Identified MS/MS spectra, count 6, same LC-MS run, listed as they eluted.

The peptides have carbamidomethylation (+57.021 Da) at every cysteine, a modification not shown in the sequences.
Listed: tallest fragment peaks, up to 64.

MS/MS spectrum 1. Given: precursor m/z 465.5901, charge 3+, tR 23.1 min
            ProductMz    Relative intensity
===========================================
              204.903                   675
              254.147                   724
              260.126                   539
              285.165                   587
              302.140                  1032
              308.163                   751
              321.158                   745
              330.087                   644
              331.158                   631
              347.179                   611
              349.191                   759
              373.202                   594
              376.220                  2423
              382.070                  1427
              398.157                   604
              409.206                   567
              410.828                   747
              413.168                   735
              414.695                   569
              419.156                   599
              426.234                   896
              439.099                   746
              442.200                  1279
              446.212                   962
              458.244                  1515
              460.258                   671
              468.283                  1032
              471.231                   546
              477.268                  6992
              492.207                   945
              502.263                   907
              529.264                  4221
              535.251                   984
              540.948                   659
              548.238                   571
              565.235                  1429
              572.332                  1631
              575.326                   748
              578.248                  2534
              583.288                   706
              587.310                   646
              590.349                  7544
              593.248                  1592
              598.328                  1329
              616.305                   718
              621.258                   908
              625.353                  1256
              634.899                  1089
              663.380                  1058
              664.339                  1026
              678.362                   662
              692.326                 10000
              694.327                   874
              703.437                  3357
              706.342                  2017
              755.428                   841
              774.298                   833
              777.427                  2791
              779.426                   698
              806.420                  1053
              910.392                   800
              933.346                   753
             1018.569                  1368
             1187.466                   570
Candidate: VKDGEYLITGTAK [high, 90%]
Modifications: none | Calculated monoisotopic mass: 1393.7453 Da | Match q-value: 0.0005
What each peak is:
- y4, 376.22
- y5, 477.27
- y6, 590.35
- y7, 703.44
- b5, 529.26
- b6, 692.33
- int TGT, 260.13

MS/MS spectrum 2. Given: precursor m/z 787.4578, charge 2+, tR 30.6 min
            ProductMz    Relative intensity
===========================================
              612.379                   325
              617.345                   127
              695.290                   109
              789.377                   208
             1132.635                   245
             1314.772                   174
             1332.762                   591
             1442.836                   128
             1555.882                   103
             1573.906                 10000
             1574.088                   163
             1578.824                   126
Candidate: IQVTSTGFKPIVQR [high, 90%]
Modifications: none | Calculated monoisotopic mass: 1572.8988 Da | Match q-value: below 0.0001
What each peak is:
- y5, 612.38
- y10, 1132.64
- y11++, 617.35
- y12, 1332.76
- y12-H2O, 1314.77
- y13-H2O, 1442.84
- precursor, 1573.91

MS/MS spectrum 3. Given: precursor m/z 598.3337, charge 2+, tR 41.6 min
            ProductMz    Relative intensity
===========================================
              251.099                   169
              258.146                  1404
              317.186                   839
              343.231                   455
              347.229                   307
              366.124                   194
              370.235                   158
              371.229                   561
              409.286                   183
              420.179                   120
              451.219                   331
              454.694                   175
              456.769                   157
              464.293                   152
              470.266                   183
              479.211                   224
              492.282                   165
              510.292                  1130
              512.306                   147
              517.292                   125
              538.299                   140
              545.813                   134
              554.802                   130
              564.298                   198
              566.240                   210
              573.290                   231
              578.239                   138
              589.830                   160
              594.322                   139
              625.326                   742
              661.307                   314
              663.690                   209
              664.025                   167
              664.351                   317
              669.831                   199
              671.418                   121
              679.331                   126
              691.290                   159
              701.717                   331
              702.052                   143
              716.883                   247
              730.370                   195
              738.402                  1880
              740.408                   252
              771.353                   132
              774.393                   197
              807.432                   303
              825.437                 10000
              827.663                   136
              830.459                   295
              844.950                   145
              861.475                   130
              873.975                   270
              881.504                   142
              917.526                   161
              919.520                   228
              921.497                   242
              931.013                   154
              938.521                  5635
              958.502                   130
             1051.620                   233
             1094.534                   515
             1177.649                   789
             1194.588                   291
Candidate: SGLISLDYSIK [very high, 99%]
Modifications: none | Calculated monoisotopic mass: 1194.6496 Da | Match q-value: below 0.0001
What each peak is:
- y3, 347.23
- y4, 510.29
- y5, 625.33
- y6, 738.40
- y7, 825.44
- y8, 938.52
- y9, 1051.62
- b3, 258.15
- b4, 371.23
- y4-H2O, 492.28
- y7-H2O, 807.43
- y8-NH3, 921.50
- y10-H2O++, 545.81
- int SLDY, 479.21

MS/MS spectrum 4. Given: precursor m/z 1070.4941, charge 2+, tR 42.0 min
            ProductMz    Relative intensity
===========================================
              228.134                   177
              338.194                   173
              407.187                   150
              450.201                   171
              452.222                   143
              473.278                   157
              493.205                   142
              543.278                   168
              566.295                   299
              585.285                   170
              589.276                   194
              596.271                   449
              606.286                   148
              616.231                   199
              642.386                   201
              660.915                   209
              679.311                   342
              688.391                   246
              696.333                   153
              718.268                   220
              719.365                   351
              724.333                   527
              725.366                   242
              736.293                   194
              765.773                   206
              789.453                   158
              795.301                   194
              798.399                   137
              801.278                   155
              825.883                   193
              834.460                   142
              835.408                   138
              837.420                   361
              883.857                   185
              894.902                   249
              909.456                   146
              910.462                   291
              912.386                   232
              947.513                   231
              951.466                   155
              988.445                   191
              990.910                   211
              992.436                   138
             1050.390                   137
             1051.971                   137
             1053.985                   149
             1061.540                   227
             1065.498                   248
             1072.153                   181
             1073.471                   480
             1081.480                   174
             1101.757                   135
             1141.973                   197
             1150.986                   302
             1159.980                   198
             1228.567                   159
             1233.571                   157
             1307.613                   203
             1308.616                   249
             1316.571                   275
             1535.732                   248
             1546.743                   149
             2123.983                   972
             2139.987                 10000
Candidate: SGFVTDAFSYNNLGAGSNYR [high, 90%]
Modifications: none | Calculated monoisotopic mass: 2138.9657 Da | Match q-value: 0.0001
What each peak is:
- y3, 452.22
- y5, 596.27
- y7, 724.33
- y8, 837.42
- y9, 951.47
- y10, 1065.50
- y11, 1228.57
Probably co-isolated: YQISNLDLNGDDQVDYLR, 2+, precursor 1071.01. Ions: b5 606.29, b6 719.37, b11 1233.57, y11 1307.61, y13 1535.73

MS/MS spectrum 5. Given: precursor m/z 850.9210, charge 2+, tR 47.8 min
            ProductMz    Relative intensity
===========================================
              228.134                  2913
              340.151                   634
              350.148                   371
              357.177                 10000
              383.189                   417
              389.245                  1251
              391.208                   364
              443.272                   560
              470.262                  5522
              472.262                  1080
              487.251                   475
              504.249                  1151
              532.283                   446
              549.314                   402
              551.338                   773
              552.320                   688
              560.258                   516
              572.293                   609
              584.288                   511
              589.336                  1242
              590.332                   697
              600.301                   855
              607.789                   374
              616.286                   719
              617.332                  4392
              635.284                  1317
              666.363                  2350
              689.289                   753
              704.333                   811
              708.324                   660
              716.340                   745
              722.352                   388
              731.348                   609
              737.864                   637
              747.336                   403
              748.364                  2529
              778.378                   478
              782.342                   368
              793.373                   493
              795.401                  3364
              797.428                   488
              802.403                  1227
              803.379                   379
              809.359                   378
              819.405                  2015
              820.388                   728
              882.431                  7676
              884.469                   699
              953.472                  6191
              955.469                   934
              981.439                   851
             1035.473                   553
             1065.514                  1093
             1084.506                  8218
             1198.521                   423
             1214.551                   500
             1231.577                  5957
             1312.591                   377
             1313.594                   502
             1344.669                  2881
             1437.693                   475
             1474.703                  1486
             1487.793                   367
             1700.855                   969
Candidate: NIEIFMASENYLTR [very high, 99%]
Modifications: none | Calculated monoisotopic mass: 1699.8240 Da | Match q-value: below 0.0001
What each peak is:
- y3, 389.25
- y4, 552.32
- y5, 666.36
- y6, 795.40
- y7, 882.43
- y8, 953.47
- y9, 1084.51
- y10, 1231.58
- y10++, 616.29
- y11, 1344.67
- b2, 228.13
- b3, 357.18
- b4, 470.26
- b5, 617.33
- b6, 748.36
- b7, 819.41
- b9, 1035.47
- b11, 1312.59
- y6-NH3, 778.38
- y10-NH3, 1214.55
- y10-NH3++, 607.79
- b3-NH3, 340.15
- b5-NH3, 600.30
- b6-NH3, 731.35
- a5, 589.34
- b11 M+1, 1313.59

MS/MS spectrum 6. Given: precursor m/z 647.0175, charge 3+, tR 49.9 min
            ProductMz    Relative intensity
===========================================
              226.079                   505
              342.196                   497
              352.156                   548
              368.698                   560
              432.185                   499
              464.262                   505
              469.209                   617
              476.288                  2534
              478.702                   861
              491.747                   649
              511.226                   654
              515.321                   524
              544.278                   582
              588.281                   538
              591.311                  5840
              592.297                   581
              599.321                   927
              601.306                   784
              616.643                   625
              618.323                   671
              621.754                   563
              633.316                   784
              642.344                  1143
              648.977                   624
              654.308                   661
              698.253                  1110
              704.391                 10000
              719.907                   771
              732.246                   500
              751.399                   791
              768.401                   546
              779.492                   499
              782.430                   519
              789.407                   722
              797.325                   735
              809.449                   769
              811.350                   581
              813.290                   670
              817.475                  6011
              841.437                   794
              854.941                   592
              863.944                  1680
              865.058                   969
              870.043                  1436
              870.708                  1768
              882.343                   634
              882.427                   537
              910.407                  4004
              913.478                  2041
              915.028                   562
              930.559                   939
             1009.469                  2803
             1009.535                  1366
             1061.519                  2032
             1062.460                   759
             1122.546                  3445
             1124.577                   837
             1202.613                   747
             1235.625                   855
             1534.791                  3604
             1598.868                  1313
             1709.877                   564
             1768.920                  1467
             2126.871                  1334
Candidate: LVECGHDVVILLDSITR [very high, 99%]
Modifications: only the fixed ones | Calculated monoisotopic mass: 1938.0244 Da | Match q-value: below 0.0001
What each peak is:
- y4, 476.29
- y5, 591.31
- y6, 704.39
- y7, 817.48
- y8, 930.56
- y9++, 515.32
- y15++, 863.94
- y16++, 913.48
- b3, 342.20
- b7, 811.35
- b8, 910.41
- b9, 1009.47
- b10, 1122.55
- b11, 1235.63
- b11++, 618.32
- y15-NH3, 1709.88
- y15-H2O++, 854.94

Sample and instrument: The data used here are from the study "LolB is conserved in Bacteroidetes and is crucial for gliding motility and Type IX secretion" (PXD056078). Sample origin: Flavobacterium johnsoniae. The proteins underwent trypsin digestion. Mass spectrometer: timsTOF Pro.